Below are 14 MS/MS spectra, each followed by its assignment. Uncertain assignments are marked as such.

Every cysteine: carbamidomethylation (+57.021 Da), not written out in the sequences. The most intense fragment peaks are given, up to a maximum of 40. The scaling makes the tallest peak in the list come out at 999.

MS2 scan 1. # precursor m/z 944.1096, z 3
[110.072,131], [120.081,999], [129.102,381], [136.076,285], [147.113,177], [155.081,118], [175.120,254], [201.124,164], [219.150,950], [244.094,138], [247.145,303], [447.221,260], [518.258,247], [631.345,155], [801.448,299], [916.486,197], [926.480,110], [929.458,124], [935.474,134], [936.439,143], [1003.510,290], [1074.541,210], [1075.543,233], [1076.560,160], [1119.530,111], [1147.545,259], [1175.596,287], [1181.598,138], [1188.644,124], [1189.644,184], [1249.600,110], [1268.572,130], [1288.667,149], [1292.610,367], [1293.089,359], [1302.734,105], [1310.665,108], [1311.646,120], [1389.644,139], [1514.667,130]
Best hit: unassigned
Observed mass: 2829.307 Da

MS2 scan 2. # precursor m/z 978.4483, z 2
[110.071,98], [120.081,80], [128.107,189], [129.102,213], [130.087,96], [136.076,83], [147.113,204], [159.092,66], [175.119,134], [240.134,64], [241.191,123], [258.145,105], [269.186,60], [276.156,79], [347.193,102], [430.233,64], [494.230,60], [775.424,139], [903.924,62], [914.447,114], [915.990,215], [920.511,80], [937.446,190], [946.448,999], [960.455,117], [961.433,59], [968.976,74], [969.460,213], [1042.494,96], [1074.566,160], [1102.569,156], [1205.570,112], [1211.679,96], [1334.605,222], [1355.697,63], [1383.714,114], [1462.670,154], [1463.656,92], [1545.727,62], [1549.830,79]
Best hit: [Acetyl]-ILNEMRDQYEQM[Oxidation]AEK (80%)
Observed mass: 1954.882 Da
Fragment annotation:
128.107	a1
129.102	y1-H2O
130.087	y1-NH3
136.076	Imm-Y
147.113	y1
241.191	a2
258.145	y2-H2O
269.186	b2
276.156	y2
347.193	y3
430.233	y4-CH4SO
494.230	y4
914.447	b7
946.448	p-CH4SO^2
1042.494	b8
1205.570	b9
1334.605	b10
1462.670	b11

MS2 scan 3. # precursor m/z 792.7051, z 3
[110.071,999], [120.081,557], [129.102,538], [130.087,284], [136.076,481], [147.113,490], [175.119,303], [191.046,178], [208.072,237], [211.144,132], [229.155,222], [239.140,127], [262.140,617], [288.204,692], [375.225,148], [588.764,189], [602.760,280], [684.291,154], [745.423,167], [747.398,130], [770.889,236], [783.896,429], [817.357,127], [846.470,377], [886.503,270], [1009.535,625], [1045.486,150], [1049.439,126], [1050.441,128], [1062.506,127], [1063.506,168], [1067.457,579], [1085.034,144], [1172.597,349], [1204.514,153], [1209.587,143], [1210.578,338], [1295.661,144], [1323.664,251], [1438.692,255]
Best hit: no confident match
Observed mass: 2375.093 Da

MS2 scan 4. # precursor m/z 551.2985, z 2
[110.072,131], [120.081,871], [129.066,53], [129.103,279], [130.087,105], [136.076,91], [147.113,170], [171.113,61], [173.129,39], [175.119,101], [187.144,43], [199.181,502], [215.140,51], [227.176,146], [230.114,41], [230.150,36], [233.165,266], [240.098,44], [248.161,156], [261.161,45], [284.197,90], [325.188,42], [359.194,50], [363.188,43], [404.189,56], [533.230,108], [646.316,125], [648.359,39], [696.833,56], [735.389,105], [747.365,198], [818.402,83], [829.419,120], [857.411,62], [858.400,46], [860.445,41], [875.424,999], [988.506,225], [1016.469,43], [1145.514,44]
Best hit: ILGATIENS[Formyl]R (90%)
Cleavages seen: 8 of 9 | Observed mass: 1100.582 Da | Stretches of unproven order: N8-S9
Fragment annotation:
129.066	int. GA
171.113	int. LG
175.119	y1
187.144	int. TI-CO
199.181	a2
215.140	int. TI
227.176	b2
230.114	int. GAT
284.197	b3
404.189	y3
533.230	y4
646.316	y5
747.365	y6
818.402	y7
857.411	y8-H2O
858.400	y8-NH3
875.424	y8
988.506	y9

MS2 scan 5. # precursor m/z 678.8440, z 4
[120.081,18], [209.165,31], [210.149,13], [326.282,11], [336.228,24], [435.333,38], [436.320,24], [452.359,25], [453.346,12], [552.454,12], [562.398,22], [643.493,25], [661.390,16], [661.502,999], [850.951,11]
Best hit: no confident match
Observed mass: 2711.347 Da

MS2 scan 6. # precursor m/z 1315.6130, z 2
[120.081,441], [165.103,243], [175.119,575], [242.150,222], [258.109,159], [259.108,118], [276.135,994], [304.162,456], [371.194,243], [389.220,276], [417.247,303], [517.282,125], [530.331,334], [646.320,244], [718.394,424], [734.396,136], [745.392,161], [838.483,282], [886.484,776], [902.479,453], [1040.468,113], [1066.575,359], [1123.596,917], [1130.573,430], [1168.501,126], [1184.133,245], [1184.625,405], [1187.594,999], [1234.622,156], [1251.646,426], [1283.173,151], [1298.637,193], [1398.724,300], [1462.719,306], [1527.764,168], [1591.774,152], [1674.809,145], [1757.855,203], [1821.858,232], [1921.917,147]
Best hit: FQLQEVMM[Dioxidation]EFQGPM[Oxidation]PAGMLIER (40%); FQLQEVM[Dioxidation]MEFQGPM[Oxidation]PAGMLIER (30%); FQLQEVM[Dioxidation]MEFQGPMPAGM[Oxidation]LIER (10%)
Observed mass: 2629.211 Da
Fragment annotation (top candidate):
120.081	Imm-F
175.119	y1
242.150	int. QL
258.109	int. QE
259.108	b2-NH3
276.135	b2
304.162	y2
371.194	int. LQE
389.220	b3
417.247	y3
517.282	b4
530.331	y4
646.320	b5
718.394	y6
745.392	b6
886.484	y8
1066.575	y10-CH4SO
1123.596	y11-CH4SO
1130.573	y10
1168.501	b9
1187.594	y11
1298.637	y12-NH3
1398.724	y13-CH4SO
1462.719	y13
1527.764	y14-CH4SO
1591.774	y14

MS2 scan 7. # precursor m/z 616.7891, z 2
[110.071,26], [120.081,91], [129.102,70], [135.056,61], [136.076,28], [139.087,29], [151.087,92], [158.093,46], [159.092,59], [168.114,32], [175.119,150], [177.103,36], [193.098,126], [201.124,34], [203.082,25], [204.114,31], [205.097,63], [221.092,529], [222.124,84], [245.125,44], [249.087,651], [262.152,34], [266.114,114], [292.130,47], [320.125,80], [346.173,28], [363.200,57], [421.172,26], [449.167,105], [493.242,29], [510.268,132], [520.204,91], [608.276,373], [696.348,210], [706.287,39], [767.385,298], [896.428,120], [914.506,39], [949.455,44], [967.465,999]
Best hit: KDAEAWFTSR plus a sodium ion in place of a proton (+21.982 Da), site not determined (90%)
Observed mass: 1231.564 Da
Fragment annotation:
120.081	Imm-F
158.093	y1-NH3
159.092	Imm-W
175.119	y1
245.125	y2-NH3
249.087	b2-NH3
262.152	y2
266.114	b2
320.125	b3-NH3
346.173	y3-NH3
363.200	y3
449.167	b4-NH3
493.242	y4-NH3
510.268	y4
520.204	b5-NH3
608.276	p-NH3^2
696.348	y5
706.287	b6-NH3
767.385	y6
896.428	y7
949.455	y8-H2O
967.465	y8

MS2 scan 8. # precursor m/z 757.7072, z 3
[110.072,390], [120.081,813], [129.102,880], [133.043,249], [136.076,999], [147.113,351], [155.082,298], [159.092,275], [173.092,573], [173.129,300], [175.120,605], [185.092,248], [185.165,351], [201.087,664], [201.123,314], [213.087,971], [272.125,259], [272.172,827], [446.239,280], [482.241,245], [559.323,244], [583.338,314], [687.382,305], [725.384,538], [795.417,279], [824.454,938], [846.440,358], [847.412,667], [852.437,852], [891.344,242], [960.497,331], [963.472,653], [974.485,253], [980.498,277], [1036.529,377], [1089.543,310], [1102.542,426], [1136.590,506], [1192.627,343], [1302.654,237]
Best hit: unassigned
Observed mass: 2270.100 Da

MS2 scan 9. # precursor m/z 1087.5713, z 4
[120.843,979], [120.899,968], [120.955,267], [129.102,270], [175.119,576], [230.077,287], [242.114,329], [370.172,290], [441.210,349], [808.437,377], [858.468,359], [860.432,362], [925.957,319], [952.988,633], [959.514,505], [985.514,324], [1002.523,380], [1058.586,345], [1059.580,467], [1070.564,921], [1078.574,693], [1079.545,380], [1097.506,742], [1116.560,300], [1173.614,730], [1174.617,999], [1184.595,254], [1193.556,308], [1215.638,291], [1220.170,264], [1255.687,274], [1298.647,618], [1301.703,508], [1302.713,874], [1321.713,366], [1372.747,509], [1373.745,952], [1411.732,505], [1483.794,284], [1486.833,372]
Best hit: NN[Deamidated]VVSVNKEPVAEPDIMATNGVVHVITNVLQPPANRPQER (45%); N[Deamidated]NVVSVNKEPVAEPDIMATNGVVHVITNVLQPPANRPQER (10%)
Observed mass: 4346.256 Da
Fragment annotation (top candidate):
175.119	y1
230.077	b2
858.468	y15-NH3^2
985.514	b9
1174.617	y10-H2O
1220.170	y22^2
1255.687	y23^2
1411.732	y39^3
1483.794	y27^2

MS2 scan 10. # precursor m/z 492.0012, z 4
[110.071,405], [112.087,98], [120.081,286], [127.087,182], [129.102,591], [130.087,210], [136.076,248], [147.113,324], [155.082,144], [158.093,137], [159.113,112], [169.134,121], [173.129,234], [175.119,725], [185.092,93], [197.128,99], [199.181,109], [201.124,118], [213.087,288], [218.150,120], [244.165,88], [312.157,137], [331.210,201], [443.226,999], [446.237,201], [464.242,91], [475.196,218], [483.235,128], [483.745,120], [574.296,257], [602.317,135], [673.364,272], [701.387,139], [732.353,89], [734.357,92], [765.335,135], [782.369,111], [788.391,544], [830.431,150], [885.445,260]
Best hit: unassigned
Observed mass: 1963.976 Da

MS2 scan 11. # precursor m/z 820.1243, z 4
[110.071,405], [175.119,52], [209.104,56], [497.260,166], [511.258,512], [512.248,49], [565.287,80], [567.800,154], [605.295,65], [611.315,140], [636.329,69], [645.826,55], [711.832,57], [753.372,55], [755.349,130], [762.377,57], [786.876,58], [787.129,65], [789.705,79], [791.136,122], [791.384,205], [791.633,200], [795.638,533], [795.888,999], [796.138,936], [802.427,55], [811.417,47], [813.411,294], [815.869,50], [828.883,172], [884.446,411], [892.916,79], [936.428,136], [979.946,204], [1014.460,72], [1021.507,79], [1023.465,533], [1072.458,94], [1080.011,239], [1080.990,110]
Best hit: RLLEGEDAHLSSSQFSSGS[Phospho]QSSRDVTSSSR (35%); RLLEGEDAHLSSSQFSS[Phospho]GSQSSRDVTSSSR (30%); RLLEGEDAHLSSSQFSSGSQSS[Phospho]RDVTSSSR (5%); RLLEGEDAHLSSSQFSSGSQS[Phospho]SRDVTSSSR (5%)
Observed mass: 3276.468 Da
Fragment annotation (top candidate):
110.071	Imm-H
175.119	y1
209.104	int. AH
511.258	b9^2
567.800	b10^2
605.295	y11^2
611.315	b11^2
636.329	y6
645.826	b12-H2O^2
711.832	y14-H3PO4^2
753.372	b14-H2O^2
755.349	y15-H3PO4^2
762.377	b14^2
795.638	p-H3PO4^4
795.888	p-H3PO4^4 isotope
796.138	p-H3PO4^4 2nd isotope
813.411	b7
815.869	p-NH3^4
828.883	y16-H3PO4^2
884.446	b8
892.916	y17-H3PO4^2
936.428	y18-H3PO4^2
979.946	y19-H3PO4^2
1021.507	b9
1023.465	y20-H3PO4^2
1072.458	y20^2
1080.011	y21-H3PO4^2

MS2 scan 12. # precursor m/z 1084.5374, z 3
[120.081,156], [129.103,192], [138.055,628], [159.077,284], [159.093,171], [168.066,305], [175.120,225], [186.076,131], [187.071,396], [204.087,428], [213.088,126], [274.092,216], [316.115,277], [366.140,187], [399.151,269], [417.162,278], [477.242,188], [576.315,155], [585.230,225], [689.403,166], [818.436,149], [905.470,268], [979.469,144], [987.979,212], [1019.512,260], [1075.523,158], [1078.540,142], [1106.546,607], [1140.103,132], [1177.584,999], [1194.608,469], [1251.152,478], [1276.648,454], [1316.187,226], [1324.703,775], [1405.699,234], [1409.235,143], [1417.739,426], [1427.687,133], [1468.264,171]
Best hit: GMDEQLTSLKVLYN[Deamidated]DLGAQVTEGKQDLER (20%); KLKICEEETGSTSIQAADSTAVNGSITPTDK (10%); GMDEQ[Deamidated]LTSLKVLYNDLGAQVTEGKQDLER (5%)
Observed mass: 3250.590 Da
Fragment annotation (top candidate):
175.120	y1
1075.523	y9
1078.540	p-H2O^3

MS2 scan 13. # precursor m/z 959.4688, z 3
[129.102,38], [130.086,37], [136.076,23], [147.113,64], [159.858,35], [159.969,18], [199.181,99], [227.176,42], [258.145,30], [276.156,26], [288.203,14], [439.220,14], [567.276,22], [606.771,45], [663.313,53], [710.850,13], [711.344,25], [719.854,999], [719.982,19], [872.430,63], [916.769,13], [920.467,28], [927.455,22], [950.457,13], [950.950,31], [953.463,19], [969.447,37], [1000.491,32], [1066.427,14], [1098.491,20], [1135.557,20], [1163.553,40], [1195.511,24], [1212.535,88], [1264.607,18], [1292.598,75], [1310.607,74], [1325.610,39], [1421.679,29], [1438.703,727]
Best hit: RGIPHS[Phospho]LSGLQDPIIARM[Oxidation]SICSEDK (25%); RGIPHSLS[Phospho]GLQDPIIARM[Oxidation]SICSEDK (15%)
Observed mass: 2875.385 Da
Fragment annotation (top candidate):
129.102	y1-H2O
130.086	y1-NH3
147.113	y1
199.181	int. II-CO
227.176	int. II
258.145	int. LSG
606.771	y10^2
663.313	y11^2
953.463	p-H2O^3
1195.511	y10-NH3
1212.535	y10
1325.610	y11

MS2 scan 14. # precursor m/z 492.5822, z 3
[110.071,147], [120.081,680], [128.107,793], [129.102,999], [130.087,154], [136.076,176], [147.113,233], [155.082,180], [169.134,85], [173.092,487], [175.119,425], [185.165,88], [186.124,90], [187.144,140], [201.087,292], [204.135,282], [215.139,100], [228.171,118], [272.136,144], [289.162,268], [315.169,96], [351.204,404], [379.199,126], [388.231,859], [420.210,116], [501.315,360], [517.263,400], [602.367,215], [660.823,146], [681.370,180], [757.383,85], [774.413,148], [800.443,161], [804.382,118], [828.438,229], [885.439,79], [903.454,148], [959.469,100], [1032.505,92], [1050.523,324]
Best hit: [Acetyl]-LSNRPAFMPSEGK (85%); [Acetyl]-ISNRPAFMPSEGK (5%)
Cleavages seen: 7 of 12 | Observed mass: 1474.725 Da | Stretches of unproven order: S2-A6, S10-E11
Fragment annotation (top candidate):
120.081	Imm-F
128.107	a1
129.102	y1-H2O
130.087	y1-NH3
147.113	y1
186.124	y2-H2O
204.135	y2
215.139	a2
315.169	y3-H2O
420.210	y4
517.263	y5
660.823	y12^2
681.370	b6
800.443	a7
828.438	b7

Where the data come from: Sample from Homo sapiens. The enzyme used for digestion was trypsin. Tandem mass spectra were obtained on Q Exactive HF.